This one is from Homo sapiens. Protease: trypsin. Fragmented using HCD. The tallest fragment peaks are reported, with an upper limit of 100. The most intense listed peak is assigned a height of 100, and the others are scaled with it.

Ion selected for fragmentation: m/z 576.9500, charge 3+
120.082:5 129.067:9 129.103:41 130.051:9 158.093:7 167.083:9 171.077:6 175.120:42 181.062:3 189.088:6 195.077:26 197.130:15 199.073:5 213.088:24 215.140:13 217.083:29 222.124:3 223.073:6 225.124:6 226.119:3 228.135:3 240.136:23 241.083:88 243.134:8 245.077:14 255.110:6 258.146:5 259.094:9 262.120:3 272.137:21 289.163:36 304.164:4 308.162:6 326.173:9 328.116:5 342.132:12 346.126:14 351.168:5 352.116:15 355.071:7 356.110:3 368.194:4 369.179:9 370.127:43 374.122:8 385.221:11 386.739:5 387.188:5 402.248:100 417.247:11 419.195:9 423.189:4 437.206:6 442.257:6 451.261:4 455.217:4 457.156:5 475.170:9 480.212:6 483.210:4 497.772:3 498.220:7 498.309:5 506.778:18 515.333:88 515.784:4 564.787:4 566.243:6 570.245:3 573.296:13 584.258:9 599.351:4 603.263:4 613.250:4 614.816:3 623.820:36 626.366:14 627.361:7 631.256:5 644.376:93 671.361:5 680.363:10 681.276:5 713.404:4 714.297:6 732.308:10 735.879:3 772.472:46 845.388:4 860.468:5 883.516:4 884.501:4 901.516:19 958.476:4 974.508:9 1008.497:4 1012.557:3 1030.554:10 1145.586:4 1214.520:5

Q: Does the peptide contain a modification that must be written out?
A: Yes, this peptide carries cyclisation to pyroglutamate on the N-terminus.

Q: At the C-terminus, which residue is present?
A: Arginine (R)

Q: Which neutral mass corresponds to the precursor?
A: It is 1727.828 Da, since (m/z − 1.00728) × 3 gives that value.

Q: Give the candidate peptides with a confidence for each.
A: [Gln->pyro-Glu]-QEELTDEEKEIINR 0.99

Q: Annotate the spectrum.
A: y1-NH3 (158.09), y1 (175.12), int TD-CO (189.09), int LT-H2O (197.13), int TD-H2O (199.07), a2 (213.09), int LT (215.14), int TD (217.08), b2-H2O (223.07), int EL-H2O (225.12), int IN (228.14), int EK-H2O (240.14), b2 (241.08), int EL (243.13), int DE (245.08), int EK (258.15), int EE (259.09), y2-NH3 (272.14), y2 (289.16), int TDE-H2O (328.12), a3 (342.13), int TDE (346.13), b3-H2O (352.12), int DEE-H2O (356.11), int EEK-H2O (369.18), b3 (370.13), int DEE (374.12), y3-NH3 (385.22), y6++ (386.74), int EEK (387.19), y3 (402.25), y7-H2O++ (442.26), y7++ (451.26), a4 (455.22), int TDEE (475.17), b4 (483.21), y4-NH3 (498.31), y8-H2O++ (506.78), y4 (515.33), y8++ (515.78), y9-NH3++ (564.79), b5-H2O (566.24), y9++ (573.30), b5 (584.26), y10-H2O++ (614.82), y10++ (623.82), y5-H2O (626.37), y5 (644.38), y11-H2O++ (671.36), y11++ (680.36), b6-H2O (681.28), y12-H2O++ (735.88), y6 (772.47), y7 (901.52), y8-H2O (1012.56), y8 (1030.55), y9 (1145.59), b10 (1214.52)

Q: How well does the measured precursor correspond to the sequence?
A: Since the calculated m/z is 576.9477, the error works out to +3.9 ppm.

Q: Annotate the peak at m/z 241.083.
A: m/z 241.083 is b2: the first 2 residues (QE), charge 1+.